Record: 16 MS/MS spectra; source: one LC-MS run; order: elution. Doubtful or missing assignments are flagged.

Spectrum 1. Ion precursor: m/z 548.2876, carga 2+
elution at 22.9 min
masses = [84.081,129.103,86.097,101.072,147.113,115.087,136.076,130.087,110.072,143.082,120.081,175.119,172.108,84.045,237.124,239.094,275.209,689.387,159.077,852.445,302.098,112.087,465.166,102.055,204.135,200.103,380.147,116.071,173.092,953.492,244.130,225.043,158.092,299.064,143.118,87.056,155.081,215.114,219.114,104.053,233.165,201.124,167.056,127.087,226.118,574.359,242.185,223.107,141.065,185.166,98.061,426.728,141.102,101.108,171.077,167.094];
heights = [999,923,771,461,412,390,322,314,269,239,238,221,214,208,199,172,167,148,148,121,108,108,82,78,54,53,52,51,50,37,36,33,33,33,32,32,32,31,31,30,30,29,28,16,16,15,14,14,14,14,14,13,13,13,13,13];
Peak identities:
147.113: y1
275.209: y2
574.359: y4
689.387: y5
852.445: y6
426.728: y6^2
953.492: y7
143.082: b2
244.130: b3
129.103: y1-18
130.087: y1-17
226.118: b3-18
115.087: a2
380.147: internal TYD
465.166: internal YDE[Carbamidomethyl]
84.081: imm K-17
86.097: imm L/I
101.108: imm K
136.076: imm Y
Match: AATYDE[Carbamidomethyl]IKK, probability 0.65 / another sequence or form, probability 0.35

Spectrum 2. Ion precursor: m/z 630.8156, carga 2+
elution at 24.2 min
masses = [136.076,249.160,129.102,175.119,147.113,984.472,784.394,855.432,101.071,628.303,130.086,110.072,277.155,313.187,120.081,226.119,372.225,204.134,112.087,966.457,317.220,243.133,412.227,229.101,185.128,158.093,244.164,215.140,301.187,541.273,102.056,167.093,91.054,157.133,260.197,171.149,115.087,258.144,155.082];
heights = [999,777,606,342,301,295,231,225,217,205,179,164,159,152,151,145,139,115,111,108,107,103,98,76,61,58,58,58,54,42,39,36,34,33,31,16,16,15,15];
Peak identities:
147.113: y1
412.227: y3
541.273: y4
628.303: y5
784.394: y7
855.432: y8
984.472: y9
277.155: b2
129.102: y1-18
130.086: y1-17
966.457: y9-18
249.160: a2
215.140: internal IE-28
243.133: internal IE
102.056: imm E
110.072: imm H
136.076: imm Y
Match: YIEAGVSEH[Carbamidomethyl]AK, probability 0.65 / another sequence or form, probability 0.35

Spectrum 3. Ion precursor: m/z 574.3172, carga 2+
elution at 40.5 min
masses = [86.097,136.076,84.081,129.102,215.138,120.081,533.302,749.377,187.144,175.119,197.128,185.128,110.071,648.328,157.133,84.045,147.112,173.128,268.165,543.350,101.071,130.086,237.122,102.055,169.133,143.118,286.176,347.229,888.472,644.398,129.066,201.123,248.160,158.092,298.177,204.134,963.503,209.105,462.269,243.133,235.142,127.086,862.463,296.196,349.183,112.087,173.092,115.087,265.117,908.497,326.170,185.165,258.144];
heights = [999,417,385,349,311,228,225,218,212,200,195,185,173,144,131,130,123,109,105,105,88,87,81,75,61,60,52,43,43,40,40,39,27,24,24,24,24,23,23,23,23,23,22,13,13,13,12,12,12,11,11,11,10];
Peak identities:
175.119: y1
349.183: y3
462.269: y4
533.302: y5
648.328: y6
749.377: y7
862.463: y8
963.503: y9
185.128: b2
286.176: b3
158.092: y1-17
268.165: b3-18
157.133: a2
86.097: imm L/I
112.087: imm R-17
Match: LATLTN[Deamidated]AISSR, probability 0.99
Share of listed intensity explained: 39%

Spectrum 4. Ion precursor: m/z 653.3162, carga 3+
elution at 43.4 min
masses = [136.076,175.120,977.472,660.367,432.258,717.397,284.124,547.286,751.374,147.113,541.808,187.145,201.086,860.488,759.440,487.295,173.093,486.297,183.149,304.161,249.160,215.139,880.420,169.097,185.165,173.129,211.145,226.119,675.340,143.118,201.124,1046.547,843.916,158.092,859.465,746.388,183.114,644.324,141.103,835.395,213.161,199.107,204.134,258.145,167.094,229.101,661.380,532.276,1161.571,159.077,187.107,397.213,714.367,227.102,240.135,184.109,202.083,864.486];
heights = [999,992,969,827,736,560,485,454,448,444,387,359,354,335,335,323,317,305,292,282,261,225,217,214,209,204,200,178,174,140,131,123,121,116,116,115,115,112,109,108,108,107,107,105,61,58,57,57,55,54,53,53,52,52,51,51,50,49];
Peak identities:
147.113: y1
432.258: y3
547.286: y4
660.367: y5
759.440: y6
860.488: y7
1046.547: y9
1161.571: y10
211.145: b2
397.213: b4
183.149: a2
284.124: internal PAD
Match: LPADVGDEN[Deamidated]GETVIDERK, probability 0.90
Share of listed intensity explained: 30%

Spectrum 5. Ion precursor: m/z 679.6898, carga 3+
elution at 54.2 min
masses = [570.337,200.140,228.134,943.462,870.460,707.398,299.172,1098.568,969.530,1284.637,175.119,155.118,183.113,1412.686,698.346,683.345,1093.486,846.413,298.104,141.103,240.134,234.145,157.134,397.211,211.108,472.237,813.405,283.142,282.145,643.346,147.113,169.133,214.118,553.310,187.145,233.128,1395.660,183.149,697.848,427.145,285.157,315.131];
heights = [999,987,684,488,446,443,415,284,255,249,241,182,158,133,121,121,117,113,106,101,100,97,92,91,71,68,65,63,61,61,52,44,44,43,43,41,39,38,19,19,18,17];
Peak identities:
175.119: y1
570.337: y5
707.398: y6
870.460: y7
969.530: y8
1098.568: y9
1284.637: y10
1412.686: y11
813.405: y14^2
228.134: b2
299.172: b3
553.310: y5-17
1395.660: y11-17
697.848: y11-18^2
211.108: b2-17
282.145: b3-17
200.140: a2
214.118: internal GGV
283.142: internal PNA
285.157: internal GVQ
315.131: internal QE[Carbamidomethyl]
Match: NIAIGGVQE[Carbamidomethyl]EVYHPNALR, probability 0.70 / another sequence or form, probability 0.30

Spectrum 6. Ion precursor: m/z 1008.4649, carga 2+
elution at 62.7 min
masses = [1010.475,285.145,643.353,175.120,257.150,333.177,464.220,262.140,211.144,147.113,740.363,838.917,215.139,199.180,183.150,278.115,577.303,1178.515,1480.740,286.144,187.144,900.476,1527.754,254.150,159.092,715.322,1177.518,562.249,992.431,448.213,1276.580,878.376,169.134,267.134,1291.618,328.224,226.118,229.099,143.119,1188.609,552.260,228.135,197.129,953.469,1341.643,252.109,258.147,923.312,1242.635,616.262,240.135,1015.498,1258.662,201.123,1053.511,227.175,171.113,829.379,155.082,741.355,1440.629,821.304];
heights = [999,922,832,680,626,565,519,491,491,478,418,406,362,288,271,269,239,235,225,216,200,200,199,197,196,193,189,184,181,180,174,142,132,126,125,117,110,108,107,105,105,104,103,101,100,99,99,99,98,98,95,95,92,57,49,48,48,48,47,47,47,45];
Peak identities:
147.113: y1
262.140: y2
333.177: y3
464.220: y4
577.303: y5
740.363: y6
953.469: y8
1291.618: y11
285.145: b2
448.213: b3
562.249: b4
1276.580: b10
267.134: b2-18
257.150: a2
Match: [Acetyl]-LEYNYNSHNVYIMADK, probability 0.90
Share of listed intensity explained: 36%

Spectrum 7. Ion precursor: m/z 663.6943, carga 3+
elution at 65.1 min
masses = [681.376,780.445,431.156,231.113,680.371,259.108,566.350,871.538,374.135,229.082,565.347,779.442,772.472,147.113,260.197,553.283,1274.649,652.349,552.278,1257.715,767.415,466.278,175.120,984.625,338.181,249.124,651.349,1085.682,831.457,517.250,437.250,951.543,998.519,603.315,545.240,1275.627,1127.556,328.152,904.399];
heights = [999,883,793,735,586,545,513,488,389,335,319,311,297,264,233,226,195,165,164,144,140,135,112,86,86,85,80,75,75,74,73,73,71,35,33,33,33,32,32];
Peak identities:
147.113: y1
260.197: y2
772.472: y6
871.538: y7
984.625: y8
1085.682: y9
1257.715: y11
767.415: y13^2
831.457: y14^2
229.082: b2
328.152: b3
603.315: b5
904.399: b8
Match: [Formyl]-AEVKFEGDTLVNRIELK, probability 0.85 / another sequence or form, probability 0.15
Share of listed intensity explained: 22%

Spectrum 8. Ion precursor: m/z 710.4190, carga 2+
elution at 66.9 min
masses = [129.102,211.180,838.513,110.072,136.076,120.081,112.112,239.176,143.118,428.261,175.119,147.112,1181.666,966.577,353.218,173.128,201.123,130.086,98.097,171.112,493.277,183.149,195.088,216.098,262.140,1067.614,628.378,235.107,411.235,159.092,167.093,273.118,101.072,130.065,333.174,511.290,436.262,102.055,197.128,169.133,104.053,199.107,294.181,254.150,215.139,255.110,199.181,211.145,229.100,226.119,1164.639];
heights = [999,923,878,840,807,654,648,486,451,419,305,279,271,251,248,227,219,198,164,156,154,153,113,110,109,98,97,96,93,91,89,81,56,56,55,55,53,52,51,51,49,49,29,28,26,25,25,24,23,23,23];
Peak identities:
175.119: y1
428.261: y4
628.378: y6
838.513: y8
966.577: y10
1067.614: y11
1181.666: y12
239.176: b2
353.218: b3
511.290: b5
411.235: y4-17
1164.639: y12-17
436.262: b4-18
493.277: b5-18
98.097: a1
211.180: a2
226.119: internal GAP
254.150: internal PVG
255.110: internal NTG-18
273.118: internal NTG
Match: [Delta:H(2)C(2)]-VLNTGAPITVPVGR, probability 0.85 / another sequence or form, probability 0.15
Share of listed intensity explained: 41%

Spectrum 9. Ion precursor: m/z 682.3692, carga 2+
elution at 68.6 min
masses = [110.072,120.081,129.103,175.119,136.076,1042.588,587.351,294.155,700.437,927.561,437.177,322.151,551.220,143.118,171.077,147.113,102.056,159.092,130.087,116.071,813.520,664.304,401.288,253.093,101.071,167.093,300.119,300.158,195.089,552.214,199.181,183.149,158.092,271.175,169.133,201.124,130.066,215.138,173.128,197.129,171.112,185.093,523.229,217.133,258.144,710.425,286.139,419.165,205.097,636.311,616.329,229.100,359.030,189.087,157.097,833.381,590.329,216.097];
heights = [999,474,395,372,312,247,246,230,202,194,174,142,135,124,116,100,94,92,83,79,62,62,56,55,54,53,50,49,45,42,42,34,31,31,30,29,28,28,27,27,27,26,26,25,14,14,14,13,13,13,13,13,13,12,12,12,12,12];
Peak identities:
175.119: y1
401.288: y3
587.351: y5
700.437: y6
813.520: y7
927.561: y8
1042.588: y9
590.329: y10^2
185.093: b2
322.151: b3
437.177: b4
551.220: b5
664.304: b6
158.092: y1-17
271.175: y2-17
419.165: b4-18
157.097: a2
294.155: a3
523.229: a5
636.311: a6
143.118: internal IG-28
167.093: internal GH-28
171.112: internal IG
195.089: internal GH
253.093: internal HD
300.158: internal IGE
102.056: imm E
110.072: imm H
Match: [Formyl]-VGHDNLIGEIIR, probability 0.85 / another sequence or form, probability 0.15
Share of listed intensity explained: 63%

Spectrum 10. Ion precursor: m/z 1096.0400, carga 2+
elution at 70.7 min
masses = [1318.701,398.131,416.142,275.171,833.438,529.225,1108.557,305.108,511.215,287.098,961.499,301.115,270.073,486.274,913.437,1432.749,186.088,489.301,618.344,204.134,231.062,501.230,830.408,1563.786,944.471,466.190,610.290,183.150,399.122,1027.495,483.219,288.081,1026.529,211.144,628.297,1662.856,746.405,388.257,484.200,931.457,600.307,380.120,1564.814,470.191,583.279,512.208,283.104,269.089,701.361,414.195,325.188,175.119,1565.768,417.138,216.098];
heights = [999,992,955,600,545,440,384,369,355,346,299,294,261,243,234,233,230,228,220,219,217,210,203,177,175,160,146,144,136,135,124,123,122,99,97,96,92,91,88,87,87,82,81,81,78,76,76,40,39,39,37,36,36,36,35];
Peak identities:
204.134: y2
275.171: y3
388.257: y4
489.301: y5
618.344: y6
746.405: y7
833.438: y8
961.499: y9
1108.557: y10
1318.701: y12
1432.749: y13
1563.786: y14
1662.856: y15
231.062: b2
288.081: b3
416.142: b4
529.225: b5
628.297: b6
944.471: y9-17
270.073: b3-18
398.131: b4-18
399.122: b4-17
511.215: b5-18
610.290: b6-18
501.230: a5
183.150: internal PL-28
186.088: internal GQ
211.144: internal PL
216.098: internal QS
301.115: internal N[Deamidated]GQ
325.188: internal NPL
486.274: internal PLFQ
701.361: internal PLFQSQ
Match: DN[Deamidated]GQIVMNPLFQSQETIAGK, probability 0.95
Share of listed intensity explained: 78%

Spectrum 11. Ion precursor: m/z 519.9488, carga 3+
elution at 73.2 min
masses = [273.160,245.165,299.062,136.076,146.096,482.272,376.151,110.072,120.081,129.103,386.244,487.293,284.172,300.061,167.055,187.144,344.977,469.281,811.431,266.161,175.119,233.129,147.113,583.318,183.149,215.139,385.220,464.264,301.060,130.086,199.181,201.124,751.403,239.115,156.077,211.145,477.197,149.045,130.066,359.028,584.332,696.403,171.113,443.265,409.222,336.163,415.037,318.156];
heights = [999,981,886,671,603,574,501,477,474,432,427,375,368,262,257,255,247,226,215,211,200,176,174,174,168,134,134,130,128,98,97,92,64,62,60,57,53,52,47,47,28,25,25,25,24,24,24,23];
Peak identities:
147.113: y1
284.172: y2
385.220: y3
482.272: y4
583.318: y5
696.403: y6
811.431: y7
273.160: b2
386.244: b3
487.293: b4
129.103: y1-18
130.086: y1-17
266.161: y2-18
464.264: y4-18
233.129: y4-17^2
469.281: b4-18
245.165: a2
187.144: internal LT-28
215.139: internal LT
239.115: internal TH
376.151: internal PYD
477.197: internal TPYD
110.072: imm H
120.081: imm F
136.076: imm Y
Match: [Delta:H(2)C(2)]-VFLTPYDLTPTHK, probability 0.90
Share of listed intensity explained: 71%

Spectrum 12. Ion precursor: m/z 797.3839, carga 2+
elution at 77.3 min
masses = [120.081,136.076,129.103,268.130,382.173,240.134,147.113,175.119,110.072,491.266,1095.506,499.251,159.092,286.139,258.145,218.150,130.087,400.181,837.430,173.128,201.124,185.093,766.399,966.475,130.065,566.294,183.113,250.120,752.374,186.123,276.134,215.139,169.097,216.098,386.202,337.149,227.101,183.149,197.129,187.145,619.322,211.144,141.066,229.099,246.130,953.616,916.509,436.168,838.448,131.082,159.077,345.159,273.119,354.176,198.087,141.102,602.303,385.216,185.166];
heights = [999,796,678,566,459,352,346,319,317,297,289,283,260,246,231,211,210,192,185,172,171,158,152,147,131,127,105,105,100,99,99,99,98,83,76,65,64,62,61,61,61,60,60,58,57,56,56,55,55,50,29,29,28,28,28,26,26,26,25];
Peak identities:
147.113: y1
218.150: y2
491.266: y4
619.322: y5
766.399: y6
837.430: y7
966.475: y8
1095.506: y9
185.093: b2
286.139: b3
400.181: b4
499.251: b5
129.103: y1-18
130.087: y1-17
201.124: y2-17
602.303: y5-17
268.130: b3-18
382.173: b4-18
258.145: a3
131.082: internal GT-28
141.066: internal GT-18
159.077: internal GT
198.087: internal TN-18
216.098: internal TN
273.119: internal GTN
276.134: internal FQ
345.159: internal C[Carbamidomethyl]IA
436.168: internal FQC[Carbamidomethyl]
120.081: imm F
Match: [Formyl]-VGTNVEEAFQC[Carbamidomethyl]IAK, probability 0.90
Share of listed intensity explained: 62%

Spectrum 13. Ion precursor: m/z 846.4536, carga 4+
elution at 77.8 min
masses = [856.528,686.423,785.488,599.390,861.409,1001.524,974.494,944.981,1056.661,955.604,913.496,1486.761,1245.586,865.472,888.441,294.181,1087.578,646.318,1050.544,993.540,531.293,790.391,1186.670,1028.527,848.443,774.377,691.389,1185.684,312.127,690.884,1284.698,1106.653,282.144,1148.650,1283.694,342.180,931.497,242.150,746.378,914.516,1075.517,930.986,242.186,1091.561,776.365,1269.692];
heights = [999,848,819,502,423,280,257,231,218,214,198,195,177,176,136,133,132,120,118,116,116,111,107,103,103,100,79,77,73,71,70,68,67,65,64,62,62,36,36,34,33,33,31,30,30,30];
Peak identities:
531.293: y4
646.318: y5
774.377: y6
861.409: y7
974.494: y8
1087.578: y9
1283.694: y11
690.884: y12^2
242.150: b3
888.441: b16^2
944.981: b17^2
1001.524: b18^2
294.181: internal PPV
691.389: y12^2 M+1
1284.698: y11 M+1
Match: GLAFTDKERDAHYLTGLLPPVILSQDVQER picked at isotope +1, probability 0.90
Share of listed intensity explained: 28%

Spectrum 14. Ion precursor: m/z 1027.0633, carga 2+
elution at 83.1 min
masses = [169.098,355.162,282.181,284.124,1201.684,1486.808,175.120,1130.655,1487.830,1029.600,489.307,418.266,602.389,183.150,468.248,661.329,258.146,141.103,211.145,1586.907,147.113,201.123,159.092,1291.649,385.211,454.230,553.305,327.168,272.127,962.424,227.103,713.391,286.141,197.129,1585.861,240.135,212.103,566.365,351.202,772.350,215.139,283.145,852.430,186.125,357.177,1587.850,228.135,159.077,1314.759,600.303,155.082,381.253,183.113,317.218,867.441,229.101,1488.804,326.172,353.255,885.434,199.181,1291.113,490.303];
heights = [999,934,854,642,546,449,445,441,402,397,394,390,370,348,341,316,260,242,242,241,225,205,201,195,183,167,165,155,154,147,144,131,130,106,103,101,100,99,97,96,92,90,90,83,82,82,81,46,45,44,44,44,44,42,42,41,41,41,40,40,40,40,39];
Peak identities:
147.113: y1
317.218: y3
418.266: y4
489.307: y5
602.389: y6
1029.600: y10
1130.655: y11
1201.684: y12
1314.759: y13
1486.808: y14
1585.861: y15
284.124: b3
355.162: b4
468.248: b5
852.430: b8
159.077: a2
327.168: a4
141.103: internal AP-28
169.098: internal AP
240.135: internal APA
258.146: internal D[Carbamidomethyl]L-28
272.127: internal VD[Carbamidomethyl]
282.181: internal PAL
286.141: internal D[Carbamidomethyl]L
357.177: internal D[Carbamidomethyl]LA
381.253: internal PALV
385.211: internal LVD[Carbamidomethyl]
Match: DAPALVD[Carbamidomethyl]LATGQEILATGIK, probability 0.90
Share of listed intensity explained: 64%

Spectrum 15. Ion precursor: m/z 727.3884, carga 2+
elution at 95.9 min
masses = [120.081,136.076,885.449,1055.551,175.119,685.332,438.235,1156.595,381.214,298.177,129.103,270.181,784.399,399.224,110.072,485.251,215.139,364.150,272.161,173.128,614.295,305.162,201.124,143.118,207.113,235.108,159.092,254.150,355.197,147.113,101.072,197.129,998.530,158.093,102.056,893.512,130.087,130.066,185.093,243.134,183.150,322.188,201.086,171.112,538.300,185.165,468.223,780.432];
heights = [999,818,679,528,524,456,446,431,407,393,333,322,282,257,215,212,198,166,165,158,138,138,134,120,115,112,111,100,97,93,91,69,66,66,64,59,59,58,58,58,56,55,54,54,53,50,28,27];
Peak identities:
175.119: y1
322.188: y2
485.251: y3
614.295: y4
685.332: y5
784.399: y6
885.449: y7
998.530: y8
1055.551: y9
1156.595: y10
185.093: b2
298.177: b3
399.224: b4
158.093: y1-17
305.162: y2-17
468.223: y3-17
381.214: b4-18
438.235: b5-18
270.181: a3
143.118: internal GL-28
171.112: internal GL
173.128: internal TV-28
197.129: internal LT-18
201.086: internal AE
201.124: internal TV
215.139: internal LT
254.150: internal GLT-18
272.161: internal GLT
364.150: internal AEY
102.056: imm E
120.081: imm F
136.076: imm Y
Match: [Formyl]-VGLTGLTVAEYFR, probability 0.90
Share of listed intensity explained: 84%

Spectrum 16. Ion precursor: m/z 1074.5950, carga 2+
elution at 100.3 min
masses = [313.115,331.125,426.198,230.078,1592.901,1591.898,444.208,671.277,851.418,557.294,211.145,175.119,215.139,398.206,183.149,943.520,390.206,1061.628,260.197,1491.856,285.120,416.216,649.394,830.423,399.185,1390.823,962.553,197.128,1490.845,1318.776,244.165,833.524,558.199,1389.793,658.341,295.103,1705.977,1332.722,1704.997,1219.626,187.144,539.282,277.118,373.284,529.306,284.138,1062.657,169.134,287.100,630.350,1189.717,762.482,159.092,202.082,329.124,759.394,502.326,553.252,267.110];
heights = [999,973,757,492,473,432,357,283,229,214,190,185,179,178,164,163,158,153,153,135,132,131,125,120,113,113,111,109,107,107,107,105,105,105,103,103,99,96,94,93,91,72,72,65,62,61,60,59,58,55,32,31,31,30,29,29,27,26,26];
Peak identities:
260.197: y2
373.284: y3
502.326: y4
649.394: y5
762.482: y6
833.524: y7
962.553: y8
1061.628: y9
1189.717: y10
1318.776: y11
1389.793: y12
1490.845: y13
1591.898: y14
1704.997: y15
230.078: b2
331.125: b3
444.208: b4
557.294: b5
658.341: b6
759.394: b7
830.423: b8
313.115: b3-18
426.198: b4-18
539.282: b5-18
202.082: a2
416.216: a4
630.350: a6
187.144: internal TL-28
197.128: internal TL-18
215.139: internal TL
277.118: internal FE
390.206: internal LFE
1491.856: y13 M+1
1592.901: y14 M+1
Match: N[Deamidated]NTLITTAEKVEALFELIK, probability 0.55 / NN[Deamidated]TLITTAEKVEALFELIK, probability 0.45

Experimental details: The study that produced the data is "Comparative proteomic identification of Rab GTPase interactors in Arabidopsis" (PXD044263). The biological material was derived from Arabidopsis thaliana. Experimental condition: strain: Col-0; material: roots; treatment: naphthyl acetic acid; dose: 5 µM; time: 3 days after treatment (17 days growth); medium: 0.3x Murashige and Skoog, 1% sucrose, liquid; extract: anti-GFP co-immunoprecipitation of crosslinked microsomes. Protein cleavage by trypsin. Which instrument? Q Exactive.